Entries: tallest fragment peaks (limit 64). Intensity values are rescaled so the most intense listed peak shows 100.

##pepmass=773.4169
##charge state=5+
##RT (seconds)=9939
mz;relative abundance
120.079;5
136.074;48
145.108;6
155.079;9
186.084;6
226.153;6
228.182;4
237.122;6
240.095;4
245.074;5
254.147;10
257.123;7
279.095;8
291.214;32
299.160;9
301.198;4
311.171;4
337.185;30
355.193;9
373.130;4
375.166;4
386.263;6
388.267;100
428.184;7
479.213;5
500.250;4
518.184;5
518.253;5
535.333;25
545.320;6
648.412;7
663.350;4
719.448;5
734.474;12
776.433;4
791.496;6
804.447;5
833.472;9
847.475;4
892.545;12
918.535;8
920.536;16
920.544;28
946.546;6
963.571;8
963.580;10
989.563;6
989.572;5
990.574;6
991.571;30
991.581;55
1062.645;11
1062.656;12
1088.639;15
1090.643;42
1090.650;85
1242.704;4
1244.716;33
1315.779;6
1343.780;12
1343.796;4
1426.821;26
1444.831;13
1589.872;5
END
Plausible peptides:
1. [iTRAQ4plex]-LGFK[iTRAQ4plex]GEAVPGVTYYIQGAYDEAGLGNANALFPK[iTRAQ4plex] (0.90)
Modifications: an iTRAQ 4-plex tag on the N-terminus, an iTRAQ 4-plex tag on K4 and an iTRAQ 4-plex tag on K33 | Backbone bonds with an ion: 14 of 32 | From protein: Major outer membrane protein 40 (omp40, Q9Z4J5) | Taxon: Acidithiobacillus ferrooxidans | Neutral mass: 3862.048 Da
Fragment matches:
mz,ion
120.079,imm F
136.074,imm Y
145.108,intact tag
155.079,int PG
186.084,int QG
245.074,int DE
254.147,int VPG
257.123,int QGA
279.095,int YD
291.214,y_1
355.193,int PGVT
373.130,int DEAG
388.267,y_2
535.333,y_3
648.412,y_4
719.448,y_5
734.474,b_4
791.496,b_5
804.447,b_13++
892.545,a_6
920.544,b_6
963.580,a_7
991.581,b_7
1062.645,a_8
1090.650,b_8
1244.716,b_10
1343.796,b_11
1426.821,b_12-H2O
1444.831,b_12
1589.872,b_13-H2O

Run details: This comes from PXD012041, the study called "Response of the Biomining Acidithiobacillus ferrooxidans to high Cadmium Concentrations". The sample comes from Acidithiobacillus ferrooxidans ATCC 53993. Protease used: trypsin. Mass spectrometer: TripleTOF 5600.